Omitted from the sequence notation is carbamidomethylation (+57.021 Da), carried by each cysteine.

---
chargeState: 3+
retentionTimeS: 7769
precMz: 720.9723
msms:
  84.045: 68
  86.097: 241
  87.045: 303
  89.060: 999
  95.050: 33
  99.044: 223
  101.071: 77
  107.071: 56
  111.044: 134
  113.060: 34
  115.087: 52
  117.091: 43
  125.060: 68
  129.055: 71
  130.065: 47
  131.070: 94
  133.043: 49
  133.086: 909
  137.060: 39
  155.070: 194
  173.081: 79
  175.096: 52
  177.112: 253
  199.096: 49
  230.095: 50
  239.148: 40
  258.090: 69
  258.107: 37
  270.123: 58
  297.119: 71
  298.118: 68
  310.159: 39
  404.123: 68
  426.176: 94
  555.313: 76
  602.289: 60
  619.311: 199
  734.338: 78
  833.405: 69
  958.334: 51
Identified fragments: y5 (619.31), y5++ (310.16), y6 (734.34), y7 (833.41), y10++ (602.29), b2 (298.12), b3 (426.18), b7 (958.33), y5-CH4SO (555.31), a1 (84.05), a2 (270.12), imm. L/I (86.10), imm. Q (101.07), imm. C(cam) (133.04)
Potential peptides:
1. [Gln->pyro-Glu]-QWQCDQEPCLVDPDM[Oxidation]IK | 90%
Calculated monoisotopic mass: 2159.8962 Da | Mass error: -0.5 ppm | Source protein: Tubulointerstitial nephritis antigen-like (TINAGL1, Q9GZM7) | Taxon: Homo sapiens | Order not fixed by the main ion series: Q1-W2, C4-E7, P8-L10, P13-K17

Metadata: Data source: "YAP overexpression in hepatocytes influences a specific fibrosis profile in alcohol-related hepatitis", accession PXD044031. The sample was taken from Homo sapiens. Sample details: material: liver tissue; extract: insoluble fraction (RIPA pellet re-extraction). Digestion of the proteins employed trypsin. The instrument in this experiment was Q Exactive Plus; ions were fragmented by HCD.